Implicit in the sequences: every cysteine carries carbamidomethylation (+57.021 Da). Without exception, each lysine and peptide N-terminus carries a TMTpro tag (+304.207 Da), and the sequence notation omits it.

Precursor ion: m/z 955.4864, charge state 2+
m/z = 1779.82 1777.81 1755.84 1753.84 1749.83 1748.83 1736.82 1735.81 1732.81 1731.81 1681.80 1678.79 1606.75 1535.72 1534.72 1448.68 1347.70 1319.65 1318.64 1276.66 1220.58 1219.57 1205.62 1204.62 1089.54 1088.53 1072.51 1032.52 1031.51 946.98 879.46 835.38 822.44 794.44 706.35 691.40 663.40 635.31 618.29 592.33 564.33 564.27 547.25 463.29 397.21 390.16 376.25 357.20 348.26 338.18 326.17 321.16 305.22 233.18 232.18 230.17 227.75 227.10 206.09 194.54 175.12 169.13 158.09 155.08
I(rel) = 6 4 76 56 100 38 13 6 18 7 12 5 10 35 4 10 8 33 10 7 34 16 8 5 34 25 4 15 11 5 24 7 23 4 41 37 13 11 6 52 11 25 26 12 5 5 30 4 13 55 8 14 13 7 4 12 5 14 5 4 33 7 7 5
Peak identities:
- 155.08: internal GP
- 158.09: y(1)-NH3
- 175.12: y(1)
- 227.10: internal PE
- 305.22: cleaved tag
- 321.16: y(2)-NH3
- 326.17: internal PVE
- 338.18: y(2)
- 348.26: a(1)
- 376.25: b(1)
- 390.16: internal PEY
- 397.21: internal PVEA
- 463.29: b(2)
- 547.25: y(4)-NH3
- 564.27: y(4)
- 564.33: a(3)
- 592.33: b(3)
- 618.29: y(5)-NH3
- 635.31: y(5)
- 663.40: a(4)
- 691.40: b(4)
- 706.35: y(6)
- 794.44: a(5)
- 822.44: b(5)
- 835.38: y(7)
- 879.46: b(6)
- 946.98: p-NH3 2+
- 1031.51: y(9)
- 1088.53: y(10)
- 1204.62: b(9)
- 1219.57: y(11)
- 1318.64: y(12)
- 1534.72: y(14)
Likeliest peptide: ASEVMGPVEAAPEYR - 99%
Modifications: only the fixed ones; Elemental formula: C77[13C]7H133N19[15N]2O27S; Theoretical neutral mass: 1908.9576 Da; Mass error: +0.3 ppm; Matched intensity: 49%; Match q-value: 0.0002; Observed mass: 1908.958 Da; Order not shown by the fragments: P7-V8, P12-E13

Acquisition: Origin (species): Homo sapiens. Conditions of this sample: material: cells. The digesting enzyme was trypsin. MS/MS fragmentation: HCD.